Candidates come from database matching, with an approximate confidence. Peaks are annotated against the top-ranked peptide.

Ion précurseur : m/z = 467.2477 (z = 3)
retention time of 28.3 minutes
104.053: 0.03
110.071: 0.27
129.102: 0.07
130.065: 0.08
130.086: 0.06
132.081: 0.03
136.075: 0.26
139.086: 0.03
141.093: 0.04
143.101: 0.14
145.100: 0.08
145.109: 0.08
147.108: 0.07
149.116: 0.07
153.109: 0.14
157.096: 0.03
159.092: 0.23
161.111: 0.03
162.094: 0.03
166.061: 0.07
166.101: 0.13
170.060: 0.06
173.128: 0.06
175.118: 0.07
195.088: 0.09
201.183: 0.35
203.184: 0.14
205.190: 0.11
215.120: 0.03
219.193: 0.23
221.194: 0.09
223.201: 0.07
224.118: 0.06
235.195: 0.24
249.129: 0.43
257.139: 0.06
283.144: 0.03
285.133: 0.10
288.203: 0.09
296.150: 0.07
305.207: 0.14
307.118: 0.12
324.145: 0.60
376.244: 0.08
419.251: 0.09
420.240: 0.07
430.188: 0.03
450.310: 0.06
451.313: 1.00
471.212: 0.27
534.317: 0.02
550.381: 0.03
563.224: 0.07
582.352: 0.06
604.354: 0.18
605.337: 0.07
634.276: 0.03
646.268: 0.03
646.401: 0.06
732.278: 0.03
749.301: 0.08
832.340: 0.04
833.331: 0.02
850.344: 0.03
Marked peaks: y1 451.31, y2 550.38, b2 324.15, b3 471.21, b4 634.28, b5 749.30, b6 850.34, b6-18 832.34, a2 296.15, internal HFYD 563.22, H immonium 110.07, Y immonium 136.08, W immonium 159.09
Best hit: WHFYDTVK(+304.21) [almost certain, 99%]
Elemental formula: C61[13C]7H94N15[15N]O16
Precursor error: -1.9 ppm
Backbone bonds with an ion: 6 of 7
Observed mass: 1398.721 Da
Residues the ladder does not order: W1-H2

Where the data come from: The protease here was trypsin. Mass spectrometer used: Q Exactive.